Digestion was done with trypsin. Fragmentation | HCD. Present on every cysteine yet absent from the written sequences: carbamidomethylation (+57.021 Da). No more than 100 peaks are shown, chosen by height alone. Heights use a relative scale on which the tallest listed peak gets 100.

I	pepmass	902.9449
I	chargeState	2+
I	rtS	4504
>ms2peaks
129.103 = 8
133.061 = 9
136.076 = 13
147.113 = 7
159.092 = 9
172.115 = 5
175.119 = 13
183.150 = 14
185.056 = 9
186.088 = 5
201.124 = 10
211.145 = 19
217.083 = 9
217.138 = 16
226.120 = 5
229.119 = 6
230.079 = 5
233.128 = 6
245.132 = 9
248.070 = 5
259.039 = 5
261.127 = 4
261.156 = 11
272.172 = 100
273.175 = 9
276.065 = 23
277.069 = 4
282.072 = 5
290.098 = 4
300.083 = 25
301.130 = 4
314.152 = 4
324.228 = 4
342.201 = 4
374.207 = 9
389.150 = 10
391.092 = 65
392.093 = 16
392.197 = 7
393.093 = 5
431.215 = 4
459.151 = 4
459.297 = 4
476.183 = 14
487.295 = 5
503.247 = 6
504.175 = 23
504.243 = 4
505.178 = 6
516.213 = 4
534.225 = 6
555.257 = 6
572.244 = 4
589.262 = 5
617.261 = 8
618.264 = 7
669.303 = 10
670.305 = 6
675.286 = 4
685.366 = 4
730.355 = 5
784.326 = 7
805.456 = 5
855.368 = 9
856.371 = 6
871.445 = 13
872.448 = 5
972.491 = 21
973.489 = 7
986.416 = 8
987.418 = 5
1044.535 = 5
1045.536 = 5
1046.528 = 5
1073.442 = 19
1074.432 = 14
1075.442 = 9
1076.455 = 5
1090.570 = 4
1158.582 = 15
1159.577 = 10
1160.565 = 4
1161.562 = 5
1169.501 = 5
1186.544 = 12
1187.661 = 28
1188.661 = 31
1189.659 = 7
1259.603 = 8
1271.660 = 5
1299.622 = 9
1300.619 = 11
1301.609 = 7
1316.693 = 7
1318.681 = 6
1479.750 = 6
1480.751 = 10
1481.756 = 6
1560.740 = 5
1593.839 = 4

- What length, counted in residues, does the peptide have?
  15 amino acid residues.

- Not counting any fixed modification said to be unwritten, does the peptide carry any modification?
  Negative.

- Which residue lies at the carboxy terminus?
  That is arginine (R).

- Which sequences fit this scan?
  1) MLSSDLWTWVQADPR (0.99)

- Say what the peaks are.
  y1 +R = 175.119; y2 +P = 272.172; y6 = 685.366; y7 +W = 871.445; y8 +T = 972.491; y9 +W = 1158.582; y10 +L = 1271.660; y13 +SSD = 1560.740; b2 +ML = 245.132; b5 +SSD = 534.225; b3-H2O = 314.152; b5-H2O = 516.213; a2 = 217.138; SSD internal = 290.098; immonium W = 159.092; y2 isotope = 273.175; y7 isotope = 872.448; y8 isotope = 973.489; y9 isotope = 1159.577
Probable second peptide in the scan: DCDILLSMADNYMNK/2 at m/z 901.90, with y1 = 147.113; y2 = 261.156; b2 = 276.065; b3 = 391.092; y3 = 392.197; b4 = 504.175; y4 = 555.257; b5 = 617.261; y5 = 669.303; y7 = 855.368; y8 = 986.416; y9 = 1073.442